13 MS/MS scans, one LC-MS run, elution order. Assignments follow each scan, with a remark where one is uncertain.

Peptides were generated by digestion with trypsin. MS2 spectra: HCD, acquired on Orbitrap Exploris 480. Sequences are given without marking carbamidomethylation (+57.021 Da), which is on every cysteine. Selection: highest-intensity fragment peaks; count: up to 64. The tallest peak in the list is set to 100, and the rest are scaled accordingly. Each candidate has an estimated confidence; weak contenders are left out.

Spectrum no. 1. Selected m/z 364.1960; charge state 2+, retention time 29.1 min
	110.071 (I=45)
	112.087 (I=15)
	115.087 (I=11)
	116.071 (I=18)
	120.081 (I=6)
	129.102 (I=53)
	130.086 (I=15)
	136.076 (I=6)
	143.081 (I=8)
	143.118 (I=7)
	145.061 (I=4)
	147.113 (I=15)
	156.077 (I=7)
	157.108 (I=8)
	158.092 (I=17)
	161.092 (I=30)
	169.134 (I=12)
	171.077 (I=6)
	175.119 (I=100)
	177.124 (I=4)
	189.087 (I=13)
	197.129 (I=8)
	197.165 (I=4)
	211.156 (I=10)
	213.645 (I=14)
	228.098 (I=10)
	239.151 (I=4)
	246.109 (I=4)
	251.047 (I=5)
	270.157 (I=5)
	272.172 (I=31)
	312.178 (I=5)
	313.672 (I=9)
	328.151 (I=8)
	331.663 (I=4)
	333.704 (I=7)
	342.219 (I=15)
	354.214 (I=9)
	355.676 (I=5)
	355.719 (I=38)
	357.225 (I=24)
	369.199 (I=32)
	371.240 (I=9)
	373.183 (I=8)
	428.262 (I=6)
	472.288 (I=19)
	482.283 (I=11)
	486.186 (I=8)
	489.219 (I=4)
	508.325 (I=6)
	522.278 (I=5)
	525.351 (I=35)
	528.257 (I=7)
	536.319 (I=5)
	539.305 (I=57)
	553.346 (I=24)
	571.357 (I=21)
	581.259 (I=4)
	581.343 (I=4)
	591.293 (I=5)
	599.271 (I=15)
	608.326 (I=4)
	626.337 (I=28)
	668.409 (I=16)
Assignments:
175.119  y1
312.178  y2
369.199  y3
482.283  y4
539.305  y5
270.157  y5(2+)
626.337  y6
313.672  y6(2+)
189.087  b2
246.109  b3
157.108  y1-H2O
158.092  y1-NH3
522.278  y5-NH3
608.326  y6-H2O
171.077  b2-H2O
228.098  b3-H2O
161.092  a2
145.061  int(SG)
110.071  imm H
112.087  imm R-NH3
First choice: TSGLGHR
Est. probability: 0.99
Intensity explained: 43%
Bond coverage: 6 of 6
Termini: one end was not made by the enzyme

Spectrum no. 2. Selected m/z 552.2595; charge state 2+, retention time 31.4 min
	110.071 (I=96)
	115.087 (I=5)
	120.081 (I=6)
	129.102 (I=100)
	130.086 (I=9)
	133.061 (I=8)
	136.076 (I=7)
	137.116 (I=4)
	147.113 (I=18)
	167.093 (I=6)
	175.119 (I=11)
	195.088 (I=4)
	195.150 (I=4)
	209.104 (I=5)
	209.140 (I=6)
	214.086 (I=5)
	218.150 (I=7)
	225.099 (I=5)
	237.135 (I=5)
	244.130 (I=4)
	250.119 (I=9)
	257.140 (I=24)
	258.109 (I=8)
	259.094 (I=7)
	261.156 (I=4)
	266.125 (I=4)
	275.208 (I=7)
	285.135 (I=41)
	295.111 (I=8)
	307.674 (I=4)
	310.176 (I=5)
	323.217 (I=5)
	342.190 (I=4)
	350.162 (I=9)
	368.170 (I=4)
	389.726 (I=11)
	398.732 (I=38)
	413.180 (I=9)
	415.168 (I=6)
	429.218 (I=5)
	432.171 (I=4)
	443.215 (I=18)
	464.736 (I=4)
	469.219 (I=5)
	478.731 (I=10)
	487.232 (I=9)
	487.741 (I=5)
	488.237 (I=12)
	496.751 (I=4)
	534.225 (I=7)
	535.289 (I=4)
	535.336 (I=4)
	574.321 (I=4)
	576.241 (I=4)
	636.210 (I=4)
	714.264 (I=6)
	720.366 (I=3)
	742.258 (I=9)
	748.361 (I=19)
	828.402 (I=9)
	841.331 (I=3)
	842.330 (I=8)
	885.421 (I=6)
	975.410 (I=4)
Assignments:
413.180  y3
576.241  y4
975.410  y8
244.130  b2
828.402  b7
478.731  b8(2+)
258.109  y2-H2O
259.094  y2-NH3
110.071  imm H
136.076  imm Y
First choice: KDGNIYHQE
Est. probability: 0.85
Intensity explained: 23%
Bond coverage: 6 of 8
Termini: one end was not made by the enzyme

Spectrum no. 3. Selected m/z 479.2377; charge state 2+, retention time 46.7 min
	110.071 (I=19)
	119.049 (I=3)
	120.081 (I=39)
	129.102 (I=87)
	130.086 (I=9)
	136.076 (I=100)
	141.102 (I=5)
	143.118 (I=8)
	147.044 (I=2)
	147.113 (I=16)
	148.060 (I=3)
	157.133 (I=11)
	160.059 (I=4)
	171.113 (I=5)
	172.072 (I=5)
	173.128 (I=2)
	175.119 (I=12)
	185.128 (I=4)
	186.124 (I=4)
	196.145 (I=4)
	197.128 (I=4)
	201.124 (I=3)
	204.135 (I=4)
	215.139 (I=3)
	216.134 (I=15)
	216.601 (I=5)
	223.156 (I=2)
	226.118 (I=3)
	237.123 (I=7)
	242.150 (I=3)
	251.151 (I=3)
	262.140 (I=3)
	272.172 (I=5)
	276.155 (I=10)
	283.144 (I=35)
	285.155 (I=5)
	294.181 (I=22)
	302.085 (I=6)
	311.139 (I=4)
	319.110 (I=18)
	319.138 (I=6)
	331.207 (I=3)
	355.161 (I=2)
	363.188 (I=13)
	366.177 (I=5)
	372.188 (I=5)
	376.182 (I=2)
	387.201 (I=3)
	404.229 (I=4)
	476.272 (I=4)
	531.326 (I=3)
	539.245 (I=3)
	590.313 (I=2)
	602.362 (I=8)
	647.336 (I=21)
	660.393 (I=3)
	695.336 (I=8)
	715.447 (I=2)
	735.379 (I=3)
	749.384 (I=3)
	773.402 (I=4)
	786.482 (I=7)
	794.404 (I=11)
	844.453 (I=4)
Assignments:
148.060  y1
276.155  y2
363.188  y3
476.272  y4
590.313  y5
647.336  y6
794.404  y7
311.139  b2
283.144  a2
285.155  int(GNI)
319.138  int(FGN)
372.188  int(GNIS)
120.081  imm F
136.076  imm Y
First choice: YFGNISKE
Est. probability: 0.95
Intensity explained: 41%
Bond coverage: 7 of 7
Termini: one end was not made by the enzyme

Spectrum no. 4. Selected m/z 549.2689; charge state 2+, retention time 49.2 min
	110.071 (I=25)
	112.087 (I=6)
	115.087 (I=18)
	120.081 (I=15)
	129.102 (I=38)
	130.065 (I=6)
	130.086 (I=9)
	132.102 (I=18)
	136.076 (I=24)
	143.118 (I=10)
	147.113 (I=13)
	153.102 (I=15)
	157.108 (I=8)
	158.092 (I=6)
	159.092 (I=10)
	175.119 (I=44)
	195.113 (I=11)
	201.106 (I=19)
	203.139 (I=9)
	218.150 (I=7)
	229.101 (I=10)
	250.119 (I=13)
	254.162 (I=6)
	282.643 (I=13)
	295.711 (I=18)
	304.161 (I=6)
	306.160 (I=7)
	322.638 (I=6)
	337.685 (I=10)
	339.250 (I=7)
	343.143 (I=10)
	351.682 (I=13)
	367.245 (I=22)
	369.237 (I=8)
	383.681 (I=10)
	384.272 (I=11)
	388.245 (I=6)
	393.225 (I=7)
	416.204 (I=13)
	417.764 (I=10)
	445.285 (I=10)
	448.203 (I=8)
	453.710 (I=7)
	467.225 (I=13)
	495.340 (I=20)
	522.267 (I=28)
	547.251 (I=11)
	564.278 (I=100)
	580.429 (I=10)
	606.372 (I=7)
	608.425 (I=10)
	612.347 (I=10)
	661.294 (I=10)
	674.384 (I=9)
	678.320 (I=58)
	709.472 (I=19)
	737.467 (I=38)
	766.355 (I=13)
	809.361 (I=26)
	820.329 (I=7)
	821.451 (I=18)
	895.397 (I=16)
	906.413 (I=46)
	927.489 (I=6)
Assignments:
132.102  y1
203.139  y2
393.225  b4
522.267  b5
766.355  b7
383.681  b7(2+)
895.397  b8
448.203  b8(2+)
115.087  a2
110.071  imm H
First choice: AALHEPM[Oxidation]EAL
Est. probability: 0.70

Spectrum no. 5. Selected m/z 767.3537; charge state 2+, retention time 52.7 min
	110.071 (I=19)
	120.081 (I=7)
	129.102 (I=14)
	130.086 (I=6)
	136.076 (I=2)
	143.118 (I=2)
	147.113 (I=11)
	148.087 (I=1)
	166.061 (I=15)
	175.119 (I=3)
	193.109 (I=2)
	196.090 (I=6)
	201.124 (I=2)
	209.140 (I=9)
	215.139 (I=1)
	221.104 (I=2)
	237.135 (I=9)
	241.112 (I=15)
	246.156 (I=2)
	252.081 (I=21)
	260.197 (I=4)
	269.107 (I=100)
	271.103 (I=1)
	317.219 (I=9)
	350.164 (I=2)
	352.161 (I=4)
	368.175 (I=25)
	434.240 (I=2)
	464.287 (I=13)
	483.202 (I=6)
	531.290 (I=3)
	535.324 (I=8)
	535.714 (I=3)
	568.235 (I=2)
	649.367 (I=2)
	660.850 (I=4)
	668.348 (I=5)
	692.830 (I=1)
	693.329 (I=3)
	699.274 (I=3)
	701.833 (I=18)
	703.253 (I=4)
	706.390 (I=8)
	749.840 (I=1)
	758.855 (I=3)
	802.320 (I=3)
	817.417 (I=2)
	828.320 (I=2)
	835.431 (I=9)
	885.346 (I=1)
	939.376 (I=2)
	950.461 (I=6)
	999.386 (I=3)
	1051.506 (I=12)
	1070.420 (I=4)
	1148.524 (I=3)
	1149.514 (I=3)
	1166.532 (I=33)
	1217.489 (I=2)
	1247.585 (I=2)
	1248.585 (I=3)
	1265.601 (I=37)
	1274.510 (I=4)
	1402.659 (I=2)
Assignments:
147.113  y1
260.197  y2
317.219  y3
464.287  y4
535.324  y5
649.367  y6
706.390  y7
835.431  y8
950.461  y9
1051.506  y10
1166.532  y11
1265.601  y12
1402.659  y13
701.833  y13(2+)
269.107  b2
368.175  b3
483.202  b4
699.274  b6
828.320  b7
885.346  b8
999.386  b9
1070.420  b10
535.714  b10(2+)
1217.489  b11
1274.510  b12
129.102  y1-H2O
130.086  y1-NH3
817.417  y8-H2O
1148.524  y11-H2O
1149.514  y11-NH3
1247.585  y12-H2O
1248.585  y12-NH3
692.830  y13-H2O(2+)
350.164  b3-H2O
241.112  a2
209.140  int(HV-CO)
237.135  int(HV)
352.161  int(HVD)
110.071  imm H
120.081  imm F
First choice: MHVDTDEGNAFGLK
Est. probability: 0.99
Intensity explained: 82%
Bond coverage: 13 of 13
Termini: one end was not made by the enzyme

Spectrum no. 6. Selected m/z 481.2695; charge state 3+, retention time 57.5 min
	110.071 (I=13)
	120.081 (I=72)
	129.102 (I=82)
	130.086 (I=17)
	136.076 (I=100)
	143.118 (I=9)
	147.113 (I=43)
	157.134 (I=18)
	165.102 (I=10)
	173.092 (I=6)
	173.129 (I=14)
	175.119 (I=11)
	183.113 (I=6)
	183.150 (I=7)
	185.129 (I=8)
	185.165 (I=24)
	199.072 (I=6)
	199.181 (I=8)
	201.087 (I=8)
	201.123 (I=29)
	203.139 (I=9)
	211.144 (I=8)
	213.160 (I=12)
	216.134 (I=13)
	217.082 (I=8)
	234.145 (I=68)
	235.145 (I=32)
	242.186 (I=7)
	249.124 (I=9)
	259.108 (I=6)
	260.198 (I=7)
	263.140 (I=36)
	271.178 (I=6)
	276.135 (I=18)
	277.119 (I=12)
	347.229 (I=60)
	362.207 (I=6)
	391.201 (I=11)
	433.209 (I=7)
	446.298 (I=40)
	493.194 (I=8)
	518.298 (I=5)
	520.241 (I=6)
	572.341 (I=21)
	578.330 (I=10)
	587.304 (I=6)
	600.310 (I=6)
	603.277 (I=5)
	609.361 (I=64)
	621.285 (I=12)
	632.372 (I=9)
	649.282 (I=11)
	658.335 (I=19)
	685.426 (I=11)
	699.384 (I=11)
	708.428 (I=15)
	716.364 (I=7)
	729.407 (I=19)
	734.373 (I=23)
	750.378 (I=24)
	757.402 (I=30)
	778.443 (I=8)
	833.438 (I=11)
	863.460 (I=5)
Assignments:
147.113  y1
234.145  y2
347.229  y3
446.298  y4
609.361  y5
708.428  y6
242.186  b2
518.298  b4
734.373  b6
833.438  b7
129.102  y1-H2O
130.086  y1-NH3
216.134  y2-H2O
716.364  b6-H2O
173.129  int(LS-CO)
183.113  int(LS-H2O)
185.165  int(VL-CO)
199.072  int(ES-H2O)
201.123  int(LS)
213.160  int(VL)
217.082  int(ES)
235.145  int(VY-CO)
249.124  int(FE-CO)
259.108  int(FE-H2O)
263.140  int(VY)
277.119  int(FE)
362.207  int(VYV)
493.194  int(FESE)
120.081  imm F
136.076  imm Y
First choice: IKFESEVYVLSK
Est. probability: 0.99
Intensity explained: 69%
Bond coverage: 8 of 11
Termini: one end was not made by the enzyme

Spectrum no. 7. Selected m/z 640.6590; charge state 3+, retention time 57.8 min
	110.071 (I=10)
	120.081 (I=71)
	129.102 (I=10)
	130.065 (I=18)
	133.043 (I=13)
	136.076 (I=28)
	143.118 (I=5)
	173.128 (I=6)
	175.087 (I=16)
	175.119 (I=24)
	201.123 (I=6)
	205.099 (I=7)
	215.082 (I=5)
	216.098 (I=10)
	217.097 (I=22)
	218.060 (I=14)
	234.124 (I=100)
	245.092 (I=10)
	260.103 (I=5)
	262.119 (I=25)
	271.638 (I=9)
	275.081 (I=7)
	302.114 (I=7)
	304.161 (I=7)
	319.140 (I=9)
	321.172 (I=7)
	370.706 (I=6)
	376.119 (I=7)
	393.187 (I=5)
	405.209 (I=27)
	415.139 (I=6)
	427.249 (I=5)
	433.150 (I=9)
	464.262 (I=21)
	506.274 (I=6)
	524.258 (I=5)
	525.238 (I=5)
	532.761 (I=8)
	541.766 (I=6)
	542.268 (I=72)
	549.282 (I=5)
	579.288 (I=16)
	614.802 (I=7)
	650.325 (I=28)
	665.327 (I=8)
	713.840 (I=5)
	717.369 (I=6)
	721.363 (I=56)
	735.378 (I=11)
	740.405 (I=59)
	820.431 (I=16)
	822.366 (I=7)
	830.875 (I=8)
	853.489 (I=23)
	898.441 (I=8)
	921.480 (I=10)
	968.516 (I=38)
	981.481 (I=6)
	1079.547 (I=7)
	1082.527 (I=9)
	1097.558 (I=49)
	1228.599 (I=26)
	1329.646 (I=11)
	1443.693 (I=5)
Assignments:
175.119  y1
464.262  y4
579.288  y5
650.325  y6
721.363  y7
820.431  y8
921.480  y9
393.187  b4
506.274  b5
735.378  b8
898.441  b9
717.369  b8-H2O
981.481  b10-H2O
1082.527  b11-H2O
541.766  b11-H2O(2+)
110.071  imm H
120.081  imm F
136.076  imm Y
First choice: ASPHIGTAYTTVAADAFAR
Est. probability: 0.99
Intensity explained: 32%
Bond coverage: 11 of 18
Termini: one end was not made by the enzyme

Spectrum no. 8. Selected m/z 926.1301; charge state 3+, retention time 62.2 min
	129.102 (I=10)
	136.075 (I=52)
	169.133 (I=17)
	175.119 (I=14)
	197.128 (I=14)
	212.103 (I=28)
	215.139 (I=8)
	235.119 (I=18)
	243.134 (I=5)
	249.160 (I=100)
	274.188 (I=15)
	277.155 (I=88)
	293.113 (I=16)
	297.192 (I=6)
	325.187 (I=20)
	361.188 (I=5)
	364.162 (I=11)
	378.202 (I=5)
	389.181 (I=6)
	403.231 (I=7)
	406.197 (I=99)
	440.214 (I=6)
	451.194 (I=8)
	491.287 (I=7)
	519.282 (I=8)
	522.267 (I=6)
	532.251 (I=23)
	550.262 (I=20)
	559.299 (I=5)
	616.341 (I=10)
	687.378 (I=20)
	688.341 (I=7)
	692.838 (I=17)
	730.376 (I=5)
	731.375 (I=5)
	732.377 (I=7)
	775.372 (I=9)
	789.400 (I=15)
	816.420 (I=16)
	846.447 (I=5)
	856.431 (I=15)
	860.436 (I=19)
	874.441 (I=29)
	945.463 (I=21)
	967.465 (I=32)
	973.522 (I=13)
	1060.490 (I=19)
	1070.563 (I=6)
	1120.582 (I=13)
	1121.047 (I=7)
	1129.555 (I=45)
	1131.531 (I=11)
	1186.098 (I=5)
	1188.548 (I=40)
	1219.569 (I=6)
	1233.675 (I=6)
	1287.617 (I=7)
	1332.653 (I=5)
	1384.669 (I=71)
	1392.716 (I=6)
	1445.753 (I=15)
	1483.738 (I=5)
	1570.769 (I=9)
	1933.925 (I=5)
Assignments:
175.119  y1
274.188  y2
403.231  y3
687.378  y6
816.420  y7
945.463  y8
1060.490  y9
1131.531  y10
1188.548  y11
1287.617  y12
1384.669  y13
692.838  y13(2+)
1483.738  y14
1570.769  y15
1933.925  y18
967.465  y18(2+)
1129.555  y21(2+)
1186.098  y22(2+)
277.155  b2
406.197  b3
519.282  b4
730.376  b6
1392.716  b12
1121.047  y21-NH3(2+)
688.341  b12-NH3(2+)
249.160  a2
378.202  a3
491.287  a4
169.133  int(VP-CO)
197.128  int(VP)
212.103  int(PN)
215.139  int(EI-CO)
235.119  int(PH)
243.134  int(EI)
293.113  int(YE)
325.187  int(IPN)
364.162  int(PHE)
440.214  int(PVGAD)
451.194  int(PHES)
550.262  int(PHESV)
559.299  int(PNIPH)
136.075  imm Y
First choice: LYEIPNIPHESVPVGADEEANVEVR
Est. probability: 0.99
Intensity explained: 80%
Bond coverage: 18 of 24
Termini: one end was not made by the enzyme

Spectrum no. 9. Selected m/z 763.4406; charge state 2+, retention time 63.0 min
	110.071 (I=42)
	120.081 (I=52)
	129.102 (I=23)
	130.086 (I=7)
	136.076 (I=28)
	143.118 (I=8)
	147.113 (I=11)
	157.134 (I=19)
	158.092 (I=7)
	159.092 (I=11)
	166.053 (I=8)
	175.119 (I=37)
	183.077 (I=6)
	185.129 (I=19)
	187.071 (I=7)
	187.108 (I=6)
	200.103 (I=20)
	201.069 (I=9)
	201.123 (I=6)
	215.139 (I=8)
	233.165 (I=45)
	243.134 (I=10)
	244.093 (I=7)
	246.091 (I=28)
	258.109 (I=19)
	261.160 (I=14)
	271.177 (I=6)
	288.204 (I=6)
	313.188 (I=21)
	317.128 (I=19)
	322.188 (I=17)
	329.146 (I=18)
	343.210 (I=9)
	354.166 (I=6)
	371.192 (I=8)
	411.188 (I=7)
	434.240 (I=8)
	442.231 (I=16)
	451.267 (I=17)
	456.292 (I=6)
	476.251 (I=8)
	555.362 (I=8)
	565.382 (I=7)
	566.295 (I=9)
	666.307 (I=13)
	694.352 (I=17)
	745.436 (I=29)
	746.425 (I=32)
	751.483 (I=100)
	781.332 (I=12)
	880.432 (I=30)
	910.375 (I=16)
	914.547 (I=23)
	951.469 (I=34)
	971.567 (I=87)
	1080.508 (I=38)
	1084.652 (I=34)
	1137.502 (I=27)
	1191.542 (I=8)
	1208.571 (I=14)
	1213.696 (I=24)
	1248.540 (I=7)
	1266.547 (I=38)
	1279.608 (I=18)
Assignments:
187.108  y2
343.210  y3
456.292  y4
555.362  y5
751.483  y7
914.547  y8
971.567  y9
1084.652  y10
1213.696  y11
185.129  b2
313.188  b3
442.231  b4
157.134  a2
329.146  int(AQE)
371.192  int(QEL)
565.382  int(PVVIR)
136.076  imm Y
First choice: IAQELGYPVVIRPA
Est. probability: 0.99
Intensity explained: 34%
Bond coverage: 10 of 13
Organism: Dehalobacter restrictus
Termini: one end was not made by the enzyme

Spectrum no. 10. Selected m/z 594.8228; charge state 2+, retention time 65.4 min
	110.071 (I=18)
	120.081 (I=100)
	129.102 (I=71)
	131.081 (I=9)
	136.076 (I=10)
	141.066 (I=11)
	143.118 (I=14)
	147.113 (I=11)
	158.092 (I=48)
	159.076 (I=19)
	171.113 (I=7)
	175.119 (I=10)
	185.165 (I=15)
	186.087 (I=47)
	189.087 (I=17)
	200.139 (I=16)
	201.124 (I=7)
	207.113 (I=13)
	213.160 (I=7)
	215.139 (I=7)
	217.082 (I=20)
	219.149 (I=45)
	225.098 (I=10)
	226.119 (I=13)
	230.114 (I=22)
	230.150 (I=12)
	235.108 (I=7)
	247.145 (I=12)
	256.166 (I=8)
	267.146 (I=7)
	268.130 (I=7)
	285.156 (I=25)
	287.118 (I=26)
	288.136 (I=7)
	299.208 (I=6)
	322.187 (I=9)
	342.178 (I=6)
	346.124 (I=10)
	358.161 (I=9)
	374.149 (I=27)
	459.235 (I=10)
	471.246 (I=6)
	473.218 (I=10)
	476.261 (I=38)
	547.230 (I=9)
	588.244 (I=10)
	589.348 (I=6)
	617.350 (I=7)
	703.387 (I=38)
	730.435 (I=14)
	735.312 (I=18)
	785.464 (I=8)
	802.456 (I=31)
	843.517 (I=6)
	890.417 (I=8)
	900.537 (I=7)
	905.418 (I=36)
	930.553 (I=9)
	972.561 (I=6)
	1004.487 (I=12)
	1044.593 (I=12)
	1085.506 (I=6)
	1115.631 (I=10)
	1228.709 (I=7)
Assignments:
147.113  y1
617.350  y5
730.435  y6
843.517  y7
972.561  y8
217.082  b2
346.124  b3
129.102  y1-H2O
189.087  a2
First choice: SEEIIEDLIK
Est. probability: 0.80

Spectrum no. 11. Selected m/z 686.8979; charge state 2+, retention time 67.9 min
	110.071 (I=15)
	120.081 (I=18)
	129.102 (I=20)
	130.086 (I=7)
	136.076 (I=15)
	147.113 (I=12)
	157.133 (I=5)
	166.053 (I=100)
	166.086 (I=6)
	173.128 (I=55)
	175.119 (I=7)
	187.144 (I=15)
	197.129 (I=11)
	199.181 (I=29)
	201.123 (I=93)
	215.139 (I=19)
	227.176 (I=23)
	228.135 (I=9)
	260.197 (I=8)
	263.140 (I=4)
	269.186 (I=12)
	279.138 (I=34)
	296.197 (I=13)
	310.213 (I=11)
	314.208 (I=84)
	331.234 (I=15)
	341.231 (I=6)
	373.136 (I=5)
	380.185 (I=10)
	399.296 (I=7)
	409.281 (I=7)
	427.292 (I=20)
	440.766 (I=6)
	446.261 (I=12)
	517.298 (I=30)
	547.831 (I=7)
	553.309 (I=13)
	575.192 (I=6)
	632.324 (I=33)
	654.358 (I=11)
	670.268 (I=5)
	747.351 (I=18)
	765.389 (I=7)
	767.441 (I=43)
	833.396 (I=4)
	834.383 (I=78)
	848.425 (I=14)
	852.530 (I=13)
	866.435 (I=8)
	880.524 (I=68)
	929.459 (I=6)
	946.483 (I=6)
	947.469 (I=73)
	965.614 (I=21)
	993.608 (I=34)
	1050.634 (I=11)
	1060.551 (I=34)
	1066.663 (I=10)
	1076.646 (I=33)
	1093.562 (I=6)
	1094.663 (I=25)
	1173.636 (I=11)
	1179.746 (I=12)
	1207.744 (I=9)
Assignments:
166.053  y1
279.138  y2
380.185  y3
341.231  b3
553.309  b5
654.358  b6
767.441  b7
880.524  b8
440.766  b8(2+)
993.608  b9
1094.663  b10
547.831  b10(2+)
1207.744  b11
215.139  y2-CH4SO
1076.646  b10-H2O
157.133  a2
852.530  a8
965.614  a9
1066.663  a10
1179.746  a11
First choice: AIRPDTILITIM[Oxidation]
Est. probability: 0.99
Intensity explained: 35%
Bond coverage: 8 of 11
Termini: one end was not made by the enzyme

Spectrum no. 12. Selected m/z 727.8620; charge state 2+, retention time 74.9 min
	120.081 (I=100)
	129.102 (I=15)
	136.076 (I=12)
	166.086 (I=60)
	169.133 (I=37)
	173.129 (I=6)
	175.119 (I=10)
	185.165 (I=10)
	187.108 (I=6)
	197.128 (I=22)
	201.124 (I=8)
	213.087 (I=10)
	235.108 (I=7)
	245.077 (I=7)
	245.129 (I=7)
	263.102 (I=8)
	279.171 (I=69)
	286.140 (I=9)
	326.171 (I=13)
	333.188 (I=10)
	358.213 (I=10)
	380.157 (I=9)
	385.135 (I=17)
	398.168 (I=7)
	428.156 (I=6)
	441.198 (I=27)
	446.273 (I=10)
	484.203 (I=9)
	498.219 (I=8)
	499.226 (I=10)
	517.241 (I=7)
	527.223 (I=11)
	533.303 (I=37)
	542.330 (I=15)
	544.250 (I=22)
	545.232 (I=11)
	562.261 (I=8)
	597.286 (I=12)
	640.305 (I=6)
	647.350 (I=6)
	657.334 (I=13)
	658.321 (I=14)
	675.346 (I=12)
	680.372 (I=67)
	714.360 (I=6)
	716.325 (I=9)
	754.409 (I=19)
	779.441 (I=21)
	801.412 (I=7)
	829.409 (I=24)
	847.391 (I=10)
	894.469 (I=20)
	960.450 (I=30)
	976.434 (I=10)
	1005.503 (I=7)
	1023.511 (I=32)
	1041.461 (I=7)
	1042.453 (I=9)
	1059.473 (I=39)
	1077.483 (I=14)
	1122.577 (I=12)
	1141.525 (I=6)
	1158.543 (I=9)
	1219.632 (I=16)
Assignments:
166.086  y1
279.171  y2
562.261  b6
675.346  b7
847.391  b9
976.434  b10
1077.483  b11
544.250  b6-H2O
545.232  b6-NH3
657.334  b7-H2O
658.321  b7-NH3
714.360  b8-H2O
1059.473  b11-H2O
1158.543  b12-H2O
647.350  a7
286.140  int(LGD)
120.081  imm F
First choice: FGNGSVLGDETVLF
Est. probability: 0.99
Intensity explained: 38%
Bond coverage: 7 of 13
Termini: one end was not made by the enzyme

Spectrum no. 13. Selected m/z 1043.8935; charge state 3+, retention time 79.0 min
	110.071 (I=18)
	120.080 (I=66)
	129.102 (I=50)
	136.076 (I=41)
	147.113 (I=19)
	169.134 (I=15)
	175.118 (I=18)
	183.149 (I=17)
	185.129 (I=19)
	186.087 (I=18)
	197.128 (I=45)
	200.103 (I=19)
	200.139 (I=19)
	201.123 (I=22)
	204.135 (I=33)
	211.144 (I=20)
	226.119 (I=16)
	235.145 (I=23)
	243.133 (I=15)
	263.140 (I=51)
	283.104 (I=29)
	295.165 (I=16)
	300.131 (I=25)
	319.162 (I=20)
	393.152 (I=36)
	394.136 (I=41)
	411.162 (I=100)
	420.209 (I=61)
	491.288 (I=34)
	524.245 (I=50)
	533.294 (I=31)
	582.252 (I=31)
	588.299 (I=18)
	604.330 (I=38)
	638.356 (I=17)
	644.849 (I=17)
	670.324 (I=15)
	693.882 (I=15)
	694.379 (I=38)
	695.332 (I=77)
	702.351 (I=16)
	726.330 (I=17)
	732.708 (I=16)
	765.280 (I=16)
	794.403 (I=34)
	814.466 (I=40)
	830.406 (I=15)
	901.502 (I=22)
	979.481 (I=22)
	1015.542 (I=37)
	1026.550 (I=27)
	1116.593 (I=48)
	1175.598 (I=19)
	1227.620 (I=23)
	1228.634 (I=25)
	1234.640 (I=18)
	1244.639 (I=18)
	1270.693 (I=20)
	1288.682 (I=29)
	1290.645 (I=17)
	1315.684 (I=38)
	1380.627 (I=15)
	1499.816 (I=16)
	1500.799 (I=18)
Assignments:
147.113  y1
204.135  y2
319.162  y3
420.209  y4
533.294  y5
604.330  y6
814.466  y8
901.502  y9
1015.542  y10
1116.593  y11
1244.639  y12
1315.684  y13
1499.816  y15
263.140  b2
1175.598  b12
1288.682  b13
129.102  y1-H2O
1227.620  y12-NH3
235.145  a2
136.076  imm Y
1228.634  y12-NH3 iso1
First choice: VYVGN[Deamidated]GLTLADALVGSVLAAQTNSPIALTDGK
Est. probability: 0.90
Intensity explained: 37%
Bond coverage: 16 of 31